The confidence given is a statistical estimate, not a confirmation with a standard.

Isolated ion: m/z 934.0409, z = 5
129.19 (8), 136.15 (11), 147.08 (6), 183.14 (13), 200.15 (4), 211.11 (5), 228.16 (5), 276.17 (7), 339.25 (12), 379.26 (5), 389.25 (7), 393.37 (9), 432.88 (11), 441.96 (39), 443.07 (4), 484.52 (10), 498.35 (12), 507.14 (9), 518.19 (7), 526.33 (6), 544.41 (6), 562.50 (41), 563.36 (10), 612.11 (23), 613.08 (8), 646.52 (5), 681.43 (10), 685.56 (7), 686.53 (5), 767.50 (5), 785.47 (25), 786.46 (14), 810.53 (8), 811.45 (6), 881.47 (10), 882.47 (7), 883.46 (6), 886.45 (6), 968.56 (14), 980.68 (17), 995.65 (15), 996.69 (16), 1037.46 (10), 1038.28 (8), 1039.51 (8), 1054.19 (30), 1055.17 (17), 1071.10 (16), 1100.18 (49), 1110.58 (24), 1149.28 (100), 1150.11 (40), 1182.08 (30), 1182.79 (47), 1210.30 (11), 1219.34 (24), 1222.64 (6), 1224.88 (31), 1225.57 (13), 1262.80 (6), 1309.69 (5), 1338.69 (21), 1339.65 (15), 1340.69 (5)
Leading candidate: KIHFSTAPIQVFSTYSNEDYDRRNEDVDPMAASAEYELEK [99%]
Elemental formula: C204H305N53O71S
Error: +1.6 ppm
Backbone bonds with an ion: 21 of 39
Source protein: Neurabin-2 (Ppp1r9b, Q6R891)
Neutral mass: 4665.168 Da
Residues whose order the peaks leave open: K1-H3, S5-A7, Y15-D28, P29-M30
Fragment ions:
ion	m/z
y1	147.08
y2	276.17
y3	389.25
y4	518.19
y5	681.43
y6	810.53
y7	881.47
y8	968.56
y9	1039.51
y10	1110.58
y12	1338.69
y26+++	1037.46
y27+++	1071.10
y28+++	1100.18
y29+++	1149.28
y30+++	1182.08
y31+++	1224.88
b3	379.26
b4	526.33
b7	785.47
b7++	393.37
b8++	441.96
b9	995.65
b10++	562.50
b11++	612.11
b12++	685.56
b31+++	1210.30
y1-H2O	129.19
b7-H2O	767.50
b9++ or a4	498.35
Y immonium	136.15
b7 iso1	786.46
y12 iso1	1339.65

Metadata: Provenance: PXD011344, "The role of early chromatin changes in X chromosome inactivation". The sample under study is from Mus musculus. Recorded for this sample: strain: TX1072 female embryonic stem cell line or derived clone; material: embryonic stem cell nuclear extract; extract: anti-FLAG immunoprecipitation, on-bead digest. Peptides were generated by digestion with trypsin. Spectra were acquired by HCD fragmentation; the instrument was Orbitrap Fusion. Fragments were measured at unit resolution, so match them within 0.5 m/z.